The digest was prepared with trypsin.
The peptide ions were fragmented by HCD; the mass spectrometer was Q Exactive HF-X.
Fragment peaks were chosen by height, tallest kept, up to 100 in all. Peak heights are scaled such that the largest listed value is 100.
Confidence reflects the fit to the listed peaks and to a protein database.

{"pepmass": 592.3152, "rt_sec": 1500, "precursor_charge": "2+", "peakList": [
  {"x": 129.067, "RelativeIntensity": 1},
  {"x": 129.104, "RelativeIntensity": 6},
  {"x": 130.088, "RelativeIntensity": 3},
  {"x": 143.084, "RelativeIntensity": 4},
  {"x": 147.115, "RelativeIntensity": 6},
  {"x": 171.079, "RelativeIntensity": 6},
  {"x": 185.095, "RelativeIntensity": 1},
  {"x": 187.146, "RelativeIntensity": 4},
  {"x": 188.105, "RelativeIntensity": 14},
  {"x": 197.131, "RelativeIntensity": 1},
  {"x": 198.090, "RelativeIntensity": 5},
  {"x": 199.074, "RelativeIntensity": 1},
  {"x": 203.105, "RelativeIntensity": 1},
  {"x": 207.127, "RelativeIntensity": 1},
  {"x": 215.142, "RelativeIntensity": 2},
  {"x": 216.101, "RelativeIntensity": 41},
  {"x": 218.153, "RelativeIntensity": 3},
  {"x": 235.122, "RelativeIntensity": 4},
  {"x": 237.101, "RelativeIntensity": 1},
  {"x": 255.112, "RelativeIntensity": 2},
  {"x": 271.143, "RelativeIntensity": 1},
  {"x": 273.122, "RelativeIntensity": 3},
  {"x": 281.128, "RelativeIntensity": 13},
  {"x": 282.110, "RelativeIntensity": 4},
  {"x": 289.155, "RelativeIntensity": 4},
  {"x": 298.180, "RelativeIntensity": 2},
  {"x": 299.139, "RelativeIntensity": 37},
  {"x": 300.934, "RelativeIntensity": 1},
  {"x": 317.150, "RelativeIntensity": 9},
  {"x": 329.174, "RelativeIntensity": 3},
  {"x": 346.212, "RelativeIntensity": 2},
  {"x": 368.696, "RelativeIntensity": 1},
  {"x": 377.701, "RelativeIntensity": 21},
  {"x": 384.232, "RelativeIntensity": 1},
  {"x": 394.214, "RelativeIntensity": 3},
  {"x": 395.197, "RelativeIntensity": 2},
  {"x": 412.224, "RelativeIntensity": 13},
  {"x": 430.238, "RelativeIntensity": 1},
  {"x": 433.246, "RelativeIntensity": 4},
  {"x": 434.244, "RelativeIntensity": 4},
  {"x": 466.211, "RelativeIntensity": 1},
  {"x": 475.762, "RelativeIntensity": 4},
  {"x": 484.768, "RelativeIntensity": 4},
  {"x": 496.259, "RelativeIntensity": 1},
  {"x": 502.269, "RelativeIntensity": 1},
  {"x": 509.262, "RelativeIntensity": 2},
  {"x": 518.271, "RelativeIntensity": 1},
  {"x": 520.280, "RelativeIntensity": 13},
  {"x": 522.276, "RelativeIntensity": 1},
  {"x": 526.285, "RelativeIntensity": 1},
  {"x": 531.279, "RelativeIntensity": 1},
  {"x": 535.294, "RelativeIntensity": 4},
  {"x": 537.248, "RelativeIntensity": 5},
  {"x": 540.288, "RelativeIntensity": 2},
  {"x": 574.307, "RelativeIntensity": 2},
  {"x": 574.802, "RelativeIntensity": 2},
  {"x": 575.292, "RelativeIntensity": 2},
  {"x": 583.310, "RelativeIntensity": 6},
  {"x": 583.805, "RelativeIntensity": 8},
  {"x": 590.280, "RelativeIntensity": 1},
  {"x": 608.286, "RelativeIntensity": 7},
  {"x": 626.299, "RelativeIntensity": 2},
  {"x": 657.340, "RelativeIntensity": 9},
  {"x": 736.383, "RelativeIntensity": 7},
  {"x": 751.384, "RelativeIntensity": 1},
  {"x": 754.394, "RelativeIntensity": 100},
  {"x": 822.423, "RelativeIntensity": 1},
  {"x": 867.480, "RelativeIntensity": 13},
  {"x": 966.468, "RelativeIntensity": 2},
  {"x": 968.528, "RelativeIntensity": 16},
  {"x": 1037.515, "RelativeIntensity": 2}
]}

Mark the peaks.
147.115 → y1 +K
218.153 → y2 +A
346.212 → y4 +GA
433.246 → y5 +S
520.280 → y6 +S
657.340 → y7 +H
329.174 → y7^2
754.394 → y8 +P
377.701 → y8^2
867.480 → y9 +L
434.244 → y9^2
968.528 → y10 +T
484.768 → y10^2
535.294 → y11^2 +T
216.101 → b2 +NT
317.150 → b3 +T
430.238 → b4 +L
751.384 → b7 +PHS
966.468 → b10 +SGA
1037.515 → b11 +A
129.104 → y1-H2O
130.088 → y1-NH3
502.269 → y6-H2O
736.383 → y8-H2O
368.696 → y8-H2O^2
475.762 → y10-H2O^2
526.285 → y11-H2O^2
198.090 → b2-H2O
199.074 → b2-NH3
299.139 → b3-H2O
412.224 → b4-H2O
188.105 → a2
289.155 → a3
583.310 → p-H2O^2
583.805 → p-NH3^2
129.067 → internal GA
143.084 → internal AA
185.095 → internal TT-H2O
187.146 → internal TL-CO
197.131 → internal TL-H2O
203.105 → internal TT
207.127 → internal PH-CO
215.142 → internal TL
235.122 → internal PH
466.211 → internal PHSSG
537.248 → internal PHSSGA

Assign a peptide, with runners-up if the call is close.
  NTTLPHSSGAAK 99%